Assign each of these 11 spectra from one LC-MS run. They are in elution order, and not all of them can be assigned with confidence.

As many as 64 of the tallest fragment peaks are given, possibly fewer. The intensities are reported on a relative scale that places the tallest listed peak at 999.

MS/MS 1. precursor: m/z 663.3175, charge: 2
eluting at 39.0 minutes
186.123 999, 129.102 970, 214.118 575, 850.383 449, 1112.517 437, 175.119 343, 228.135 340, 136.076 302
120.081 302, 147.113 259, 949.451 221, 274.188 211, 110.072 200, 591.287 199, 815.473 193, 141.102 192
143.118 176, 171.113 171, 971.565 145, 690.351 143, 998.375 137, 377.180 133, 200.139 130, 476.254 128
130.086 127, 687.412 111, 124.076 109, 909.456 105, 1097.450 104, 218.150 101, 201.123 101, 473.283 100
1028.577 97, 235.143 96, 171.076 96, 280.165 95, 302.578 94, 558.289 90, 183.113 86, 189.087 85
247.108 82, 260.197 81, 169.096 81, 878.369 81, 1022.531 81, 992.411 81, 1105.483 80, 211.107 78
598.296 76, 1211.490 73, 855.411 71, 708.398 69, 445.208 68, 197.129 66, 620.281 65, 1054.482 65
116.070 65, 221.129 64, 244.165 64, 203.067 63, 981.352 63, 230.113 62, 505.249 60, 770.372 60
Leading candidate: [+57.0215]-GVYVC[+57.0215]VTSNNR
P(correct): 0.70
Peak labels:
- y1 +R, 175.119
- y5, 591.287
- y6 +V, 690.351
- y7 +C[+57.0215], 850.383
- y8 +V, 949.451
- y9 +Y, 1112.517
- b2 +[+57.0215]-GV, 214.118
- b3 +Y, 377.180
- b4 +V, 476.254
- a2, 186.123
- imm(Y), 136.076

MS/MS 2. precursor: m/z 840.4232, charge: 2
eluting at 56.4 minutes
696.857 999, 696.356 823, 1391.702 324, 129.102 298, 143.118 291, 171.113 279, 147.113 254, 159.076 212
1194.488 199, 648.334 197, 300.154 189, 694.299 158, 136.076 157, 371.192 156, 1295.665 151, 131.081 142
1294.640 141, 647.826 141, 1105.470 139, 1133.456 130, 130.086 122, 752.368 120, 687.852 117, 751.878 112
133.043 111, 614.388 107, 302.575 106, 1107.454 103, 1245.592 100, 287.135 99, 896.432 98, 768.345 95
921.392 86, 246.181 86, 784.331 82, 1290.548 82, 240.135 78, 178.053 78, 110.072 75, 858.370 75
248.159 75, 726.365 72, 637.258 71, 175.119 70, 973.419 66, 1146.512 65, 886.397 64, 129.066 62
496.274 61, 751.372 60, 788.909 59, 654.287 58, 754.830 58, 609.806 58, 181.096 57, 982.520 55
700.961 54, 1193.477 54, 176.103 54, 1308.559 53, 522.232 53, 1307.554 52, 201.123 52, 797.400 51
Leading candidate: SAQPPTDDEIKSYVK with an M+2 precursor
P(correct): 0.85
Theoretical neutral mass: 1676.8257 Da
Cleavages seen: 6 of 14
Taxon: Tenebrio molitor
Peak labels:
- y1 +K, 147.113
- y2 +V, 246.181
- y4 +SY, 496.274
- y11, 1294.640
- y11 2+, 647.826
- y12 +P, 1391.702
- y12 2+, 696.356
- b2 +SA, 159.076
- b3 +Q, 287.135
- y1-H2O, 129.102
- y1-NH3, 130.086
- y13-H2O 2+, 751.372
- y13-NH3 2+, 751.878
- a2, 131.081
- imm(Y), 136.076
- y12 2+ isotope, 696.857

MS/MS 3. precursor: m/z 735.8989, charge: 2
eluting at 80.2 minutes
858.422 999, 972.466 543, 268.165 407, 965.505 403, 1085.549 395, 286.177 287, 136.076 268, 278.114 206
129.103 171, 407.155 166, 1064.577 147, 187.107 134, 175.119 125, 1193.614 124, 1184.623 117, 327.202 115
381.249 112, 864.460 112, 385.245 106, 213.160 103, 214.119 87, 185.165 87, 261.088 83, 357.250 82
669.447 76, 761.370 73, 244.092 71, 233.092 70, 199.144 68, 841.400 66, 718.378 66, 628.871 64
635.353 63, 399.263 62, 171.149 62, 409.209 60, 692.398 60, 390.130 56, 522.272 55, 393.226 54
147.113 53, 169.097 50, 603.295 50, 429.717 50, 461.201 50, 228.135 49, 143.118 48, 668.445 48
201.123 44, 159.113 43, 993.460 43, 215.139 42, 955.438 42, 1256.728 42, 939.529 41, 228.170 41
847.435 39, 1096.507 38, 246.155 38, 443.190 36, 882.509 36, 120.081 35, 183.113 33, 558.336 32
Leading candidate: VSVVLNPSANWQR with an M+1 precursor
P(correct): 0.99
Theoretical neutral mass: 1468.7787 Da
Cleavages seen: 8 of 12
Taxon: Tenebrio molitor
Peak labels:
- y1 +R, 175.119
- y4 +NWQ, 603.295
- y6 +SA, 761.370
- y7 +P, 858.422
- y7 2+, 429.717
- y8 +N, 972.466
- y9 +L, 1085.549
- y10 +V, 1184.623
- b2 +VS, 187.107
- b3 +V, 286.177
- b4 +V, 385.245
- y7-NH3, 841.400
- y8-NH3, 955.438
- b2-H2O, 169.097
- b3-H2O, 268.165
- b7-NH3, 692.398
- a2, 159.113
- a4, 357.250
- VV-CO internal, 171.149
- VL-CO internal, 185.165
- VV internal, 199.144
- VL internal, 213.160
- LN internal, 228.135
- VLN internal, 327.202
- SVVL internal, 399.263

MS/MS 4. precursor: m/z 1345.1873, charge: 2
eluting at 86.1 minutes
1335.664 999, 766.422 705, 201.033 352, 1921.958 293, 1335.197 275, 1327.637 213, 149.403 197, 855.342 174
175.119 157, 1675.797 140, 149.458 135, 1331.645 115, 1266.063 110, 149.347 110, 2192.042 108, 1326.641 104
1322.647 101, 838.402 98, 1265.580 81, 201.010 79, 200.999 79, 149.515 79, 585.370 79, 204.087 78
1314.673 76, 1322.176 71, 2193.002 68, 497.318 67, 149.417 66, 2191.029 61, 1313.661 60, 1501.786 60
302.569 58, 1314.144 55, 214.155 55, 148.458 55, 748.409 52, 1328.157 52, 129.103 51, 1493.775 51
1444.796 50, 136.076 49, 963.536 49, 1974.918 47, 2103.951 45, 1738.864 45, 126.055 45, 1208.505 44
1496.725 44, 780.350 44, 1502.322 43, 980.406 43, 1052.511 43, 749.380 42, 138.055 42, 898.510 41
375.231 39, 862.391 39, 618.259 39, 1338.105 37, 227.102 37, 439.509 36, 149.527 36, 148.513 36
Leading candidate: QIVRPGDNAYIEC[+57.0215]TATGQQPISIR with an M+2 precursor
P(correct): 0.90
Theoretical neutral mass: 2686.3497 Da
Cleavages seen: 7 of 23
Taxon: Tenebrio molitor
Peak labels:
- y1 +R, 175.119
- y3 +SI, 375.231
- y5 +PI, 585.370
- y8 +GQQ, 898.510
- y17, 1921.958
- y20 +PGD, 2191.029
- b4, 497.318
- b7 +PGD, 766.422
- b18, 1974.918
- y12-H2O, 1313.661
- y12-NH3, 1314.673
- b7-H2O, 748.409
- b7-NH3, 749.380
- a2, 214.155
- prec-H2O 2+, 1335.197
- prec-NH3 2+, 1335.664
- imm(Y), 136.076
- y20 isotope, 2192.042

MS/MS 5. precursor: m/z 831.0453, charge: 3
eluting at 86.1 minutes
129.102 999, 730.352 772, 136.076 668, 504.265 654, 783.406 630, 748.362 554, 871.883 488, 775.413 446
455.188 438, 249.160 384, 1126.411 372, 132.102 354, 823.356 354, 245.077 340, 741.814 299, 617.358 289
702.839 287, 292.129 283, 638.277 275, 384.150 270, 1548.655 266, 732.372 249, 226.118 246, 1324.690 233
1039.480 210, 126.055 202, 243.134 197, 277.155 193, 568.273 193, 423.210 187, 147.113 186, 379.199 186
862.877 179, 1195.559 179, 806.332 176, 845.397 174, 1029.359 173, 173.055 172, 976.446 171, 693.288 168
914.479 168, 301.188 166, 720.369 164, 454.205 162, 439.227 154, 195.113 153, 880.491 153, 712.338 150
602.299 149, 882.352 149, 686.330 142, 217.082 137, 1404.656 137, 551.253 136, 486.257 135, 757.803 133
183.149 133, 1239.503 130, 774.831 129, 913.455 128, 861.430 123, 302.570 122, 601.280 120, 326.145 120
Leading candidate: LYQGTGGAPPPSSGDEDEDLKDEL with an M+1 precursor
P(correct): 0.90
Theoretical neutral mass: 2489.1082 Da
Cleavages seen: 8 of 23
Taxon: Tenebrio molitor
Peak labels:
- y1 +L, 132.102
- y4 +KDE, 504.265
- y6 +DL, 732.372
- y8 +DE, 976.446
- y14, 1548.655
- y14 2+, 774.831
- y15 2+ +P, 823.356
- y16 2+ +P, 871.883
- b2 +LY, 277.155
- b8, 748.362
- y2-H2O, 243.134
- y4-H2O, 486.257
- y16-H2O 2+, 862.877
- b6-H2O, 602.299
- b8-H2O, 730.352
- a2, 249.160
- a8, 720.369
- GAP internal, 226.118
- PPPS internal, 379.199
- imm(Y), 136.076

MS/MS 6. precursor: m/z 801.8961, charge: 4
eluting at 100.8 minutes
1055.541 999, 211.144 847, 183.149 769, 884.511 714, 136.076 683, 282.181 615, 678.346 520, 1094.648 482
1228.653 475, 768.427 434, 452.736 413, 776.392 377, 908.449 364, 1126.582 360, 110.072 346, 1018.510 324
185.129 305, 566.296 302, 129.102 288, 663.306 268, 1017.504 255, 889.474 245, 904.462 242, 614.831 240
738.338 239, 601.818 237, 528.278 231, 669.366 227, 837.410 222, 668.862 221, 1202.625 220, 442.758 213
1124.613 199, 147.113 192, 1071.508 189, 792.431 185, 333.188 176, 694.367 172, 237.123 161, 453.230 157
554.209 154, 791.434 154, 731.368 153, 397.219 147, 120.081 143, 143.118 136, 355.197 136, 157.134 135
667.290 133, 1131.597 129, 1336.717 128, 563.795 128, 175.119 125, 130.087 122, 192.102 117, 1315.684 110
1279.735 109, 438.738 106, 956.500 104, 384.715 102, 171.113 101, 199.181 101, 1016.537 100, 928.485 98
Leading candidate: DTEHAIAVAYVAEC[+57.0215]NQHGIPVHLPSEFAK with an M+1 precursor
P(correct): 0.90
Theoretical neutral mass: 3202.5506 Da
Cleavages seen: 10 of 28
Taxon: Tenebrio molitor
Peak labels:
- y1 +K, 147.113
- y6, 678.346
- y7 +L, 791.434
- y8 +H, 928.485
- y10 +PV, 1124.613
- y18 2+, 1017.504
- b7, 738.338
- b8 +V, 837.410
- b9 +A, 908.449
- b10 +Y, 1071.508
- y1-H2O, 129.102
- y1-NH3, 130.087
- imm(H), 110.072
- imm(F), 120.081
- imm(Y), 136.076
- y7 isotope, 792.431

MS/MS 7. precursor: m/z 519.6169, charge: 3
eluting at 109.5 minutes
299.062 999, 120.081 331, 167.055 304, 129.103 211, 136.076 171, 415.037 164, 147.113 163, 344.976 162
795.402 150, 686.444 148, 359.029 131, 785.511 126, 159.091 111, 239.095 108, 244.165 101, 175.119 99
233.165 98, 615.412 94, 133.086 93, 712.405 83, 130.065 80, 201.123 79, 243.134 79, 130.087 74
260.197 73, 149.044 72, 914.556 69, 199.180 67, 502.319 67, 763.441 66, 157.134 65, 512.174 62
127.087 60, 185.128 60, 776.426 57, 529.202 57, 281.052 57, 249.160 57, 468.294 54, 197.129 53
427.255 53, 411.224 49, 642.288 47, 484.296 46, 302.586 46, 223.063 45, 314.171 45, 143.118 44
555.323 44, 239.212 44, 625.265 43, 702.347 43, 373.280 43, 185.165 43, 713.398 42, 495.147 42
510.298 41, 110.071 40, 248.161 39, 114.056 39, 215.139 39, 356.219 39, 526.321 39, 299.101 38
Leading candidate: AGNGDNIEVAIELLK with an M+1 precursor
P(correct): 0.99
Theoretical neutral mass: 1554.8253 Da
Cleavages seen: 9 of 14
Taxon: Tenebrio molitor
Peak labels:
- y1 +K, 147.113
- y2 +L, 260.197
- y3 +L, 373.280
- y4 +E, 502.319
- y5 +I, 615.412
- y6 +A, 686.444
- y7 +V, 785.511
- y8 +E, 914.556
- b6, 529.202
- b7 +I, 642.288
- y1-H2O, 129.103
- y1-NH3, 130.087
- b6-NH3, 512.174
- b7-NH3, 625.265

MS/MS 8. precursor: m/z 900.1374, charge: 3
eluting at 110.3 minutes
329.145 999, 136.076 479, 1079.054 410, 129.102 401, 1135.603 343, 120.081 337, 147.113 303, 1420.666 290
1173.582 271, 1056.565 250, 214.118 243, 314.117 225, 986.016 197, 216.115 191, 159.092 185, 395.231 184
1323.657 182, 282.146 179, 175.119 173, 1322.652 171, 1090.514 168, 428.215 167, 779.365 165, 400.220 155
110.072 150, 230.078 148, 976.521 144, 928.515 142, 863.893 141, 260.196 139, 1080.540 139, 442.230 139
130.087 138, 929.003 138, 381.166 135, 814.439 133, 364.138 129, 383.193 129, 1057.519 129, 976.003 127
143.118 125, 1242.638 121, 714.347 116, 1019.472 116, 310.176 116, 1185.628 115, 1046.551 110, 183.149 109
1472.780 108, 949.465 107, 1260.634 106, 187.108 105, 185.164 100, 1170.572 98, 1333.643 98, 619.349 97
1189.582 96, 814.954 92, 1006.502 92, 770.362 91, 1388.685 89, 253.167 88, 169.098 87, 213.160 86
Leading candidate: VNDVLWDLDRPLEDNC[+57.0215]KLELLK with an M+1 precursor
P(correct): 0.90
Theoretical neutral mass: 2696.3844 Da
Cleavages seen: 10 of 21
Taxon: Tenebrio molitor
Peak labels:
- y1 +K, 147.113
- y2 +L, 260.196
- y13 2+, 814.439
- y15 2+ +LD, 928.515
- y16 2+ +D, 986.016
- y17 2+ +W, 1079.054
- y18 2+ +L, 1135.603
- y20 2+ +DV, 1242.638
- b2 +VN, 214.118
- b3 +D, 329.145
- b4 +V, 428.215
- b11, 1323.657
- y1-H2O, 129.102
- y1-NH3, 130.087
- a4, 400.220
- NDVL internal, 442.230
- imm(W), 159.092

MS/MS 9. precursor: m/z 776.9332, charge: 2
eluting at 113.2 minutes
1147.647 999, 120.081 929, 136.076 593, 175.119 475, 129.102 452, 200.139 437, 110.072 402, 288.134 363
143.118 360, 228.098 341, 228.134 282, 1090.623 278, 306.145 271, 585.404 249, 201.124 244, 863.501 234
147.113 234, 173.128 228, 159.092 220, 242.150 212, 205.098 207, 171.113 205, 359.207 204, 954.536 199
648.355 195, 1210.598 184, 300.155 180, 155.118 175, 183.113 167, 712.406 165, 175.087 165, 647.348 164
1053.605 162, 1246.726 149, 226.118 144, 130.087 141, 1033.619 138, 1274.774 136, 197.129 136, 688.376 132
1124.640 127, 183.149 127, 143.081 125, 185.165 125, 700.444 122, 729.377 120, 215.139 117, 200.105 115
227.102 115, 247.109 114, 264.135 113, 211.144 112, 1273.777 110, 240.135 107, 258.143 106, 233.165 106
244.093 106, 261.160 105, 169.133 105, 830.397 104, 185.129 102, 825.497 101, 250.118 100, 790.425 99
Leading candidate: FGTVGGGLYDIALIR with an M+1 precursor
P(correct): 0.99
Theoretical neutral mass: 1550.8457 Da
Cleavages seen: 9 of 14
Peak labels:
- y1 +R, 175.119
- y5, 585.404
- y6 +D, 700.444
- y7 +Y, 863.501
- y9 +GL, 1033.619
- y10 +G, 1090.623
- y11 +G, 1147.647
- y12 +V, 1246.726
- b2 +FG, 205.098
- b3 +T, 306.145
- b3-H2O, 288.134
- GGL internal, 228.134
- GTV-H2O internal, 240.135
- GTV internal, 258.143
- DIA internal, 300.155
- imm(F), 120.081
- imm(Y), 136.076

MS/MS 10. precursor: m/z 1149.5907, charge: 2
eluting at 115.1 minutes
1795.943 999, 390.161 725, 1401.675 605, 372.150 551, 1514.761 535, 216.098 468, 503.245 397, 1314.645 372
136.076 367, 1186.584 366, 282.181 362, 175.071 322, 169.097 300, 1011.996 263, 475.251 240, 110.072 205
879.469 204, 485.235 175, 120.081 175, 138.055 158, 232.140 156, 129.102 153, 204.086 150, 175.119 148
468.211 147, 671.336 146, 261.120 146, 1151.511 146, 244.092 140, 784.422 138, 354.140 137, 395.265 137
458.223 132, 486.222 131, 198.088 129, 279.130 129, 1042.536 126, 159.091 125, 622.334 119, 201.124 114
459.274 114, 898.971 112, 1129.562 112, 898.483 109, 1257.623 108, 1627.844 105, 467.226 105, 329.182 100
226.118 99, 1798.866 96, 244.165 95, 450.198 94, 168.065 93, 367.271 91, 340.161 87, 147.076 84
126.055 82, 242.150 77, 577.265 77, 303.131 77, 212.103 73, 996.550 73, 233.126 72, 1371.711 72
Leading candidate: SSSQIPAILSGAGSYGSLYNLGR
P(correct): 0.99
Theoretical neutral mass: 2297.1652 Da
Cleavages seen: 15 of 22
Taxon: Tenebrio molitor
Cleavage: one end was not made by the enzyme
Peak labels:
- y1 +R, 175.119
- y2 +G, 232.140
- y5 +YNL, 622.334
- y8 +GSL, 879.469
- y9 +Y, 1042.536
- y10 +S, 1129.562
- y11 +G, 1186.584
- y12 +A, 1257.623
- y13 +G, 1314.645
- y14 +S, 1401.675
- y15 +L, 1514.761
- y16 +I, 1627.844
- y18 +PA, 1795.943
- b2 +SS, 175.071
- b4 +SQ, 390.161
- b5 +I, 503.245
- b7 +PA, 671.336
- b8 +I, 784.422
- b3-H2O, 244.092
- b4-H2O, 372.150
- b5-H2O, 485.235
- b5-NH3, 486.222
- a2, 147.076
- a5, 475.251
- PA internal, 169.097
- SQ-H2O internal, 198.088
- LS internal, 201.124
- SQ internal, 216.098
- QI internal, 242.150
- IPA internal, 282.181
- SSQ internal, 303.131
- SQI internal, 329.182
- IPAI internal, 395.265
- imm(Y), 136.076

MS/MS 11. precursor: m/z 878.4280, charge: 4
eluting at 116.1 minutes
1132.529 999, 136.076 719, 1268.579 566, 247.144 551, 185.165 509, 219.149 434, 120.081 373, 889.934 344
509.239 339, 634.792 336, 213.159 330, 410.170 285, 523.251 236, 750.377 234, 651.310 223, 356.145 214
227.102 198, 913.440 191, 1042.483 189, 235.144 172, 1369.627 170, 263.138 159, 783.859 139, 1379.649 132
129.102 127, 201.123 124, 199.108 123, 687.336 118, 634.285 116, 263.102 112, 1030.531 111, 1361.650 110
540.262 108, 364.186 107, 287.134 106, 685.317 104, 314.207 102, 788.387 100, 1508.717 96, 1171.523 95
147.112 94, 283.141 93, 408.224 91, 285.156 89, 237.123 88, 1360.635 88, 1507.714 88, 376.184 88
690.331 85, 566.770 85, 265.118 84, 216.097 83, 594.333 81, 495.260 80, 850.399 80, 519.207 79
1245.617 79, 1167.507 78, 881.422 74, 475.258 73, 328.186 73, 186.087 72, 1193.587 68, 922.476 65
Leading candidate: LVTYFDKYYADLTNAVYVTPEEYVQDNFK with an M+2 precursor
P(correct): 0.99
Theoretical neutral mass: 3507.6762 Da
Cleavages seen: 17 of 28
Peak labels:
- y1 +K, 147.112
- y3 +NF, 408.224
- y4 +D, 523.251
- y5 +Q, 651.310
- y6 +V, 750.377
- y7 +Y, 913.440
- y8 +E, 1042.483
- y9 +E, 1171.523
- y10 +P, 1268.579
- y10 2+, 634.792
- y11 +T, 1369.627
- y11 2+, 685.317
- y28 3+, 1132.529
- b2 +LV, 213.159
- b3 +T, 314.207
- b8, 1030.531
- b9 +Y, 1193.587
- b11 +AD, 1379.649
- b11 2+, 690.331
- b15 2+, 889.934
- y1-H2O, 129.102
- y5-NH3, 634.285
- y25-H2O 2+, 1507.714
- b11-H2O, 1361.650
- b13-H2O 2+, 788.387
- b15-NH3 2+, 881.422
- a2, 185.165
- NA internal, 186.087
- TP internal, 199.108
- VT internal, 201.123
- TN internal, 216.097
- PE internal, 227.102
- VY-CO internal, 235.144
- TY-CO internal, 237.123
- FD internal, 263.102
- VY internal, 263.138
- TY internal, 265.118
- NAV internal, 285.156
- TNA internal, 287.134
- PEE internal, 356.145
- VTY internal, 364.186
- PEEY internal, 519.207
- imm(F), 120.081
- imm(Y), 136.076

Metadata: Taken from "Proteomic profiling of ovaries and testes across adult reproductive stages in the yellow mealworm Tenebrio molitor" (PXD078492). The analysed material came from Tenebrio molitor. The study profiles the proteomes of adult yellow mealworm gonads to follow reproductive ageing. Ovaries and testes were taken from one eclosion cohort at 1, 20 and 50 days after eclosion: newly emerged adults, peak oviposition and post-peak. Experimental condition: material: ovary; time: 1 days post-eclosion. The sample was digested using trypsin. Instrument and fragmentation method: Q Exactive HF, HCD.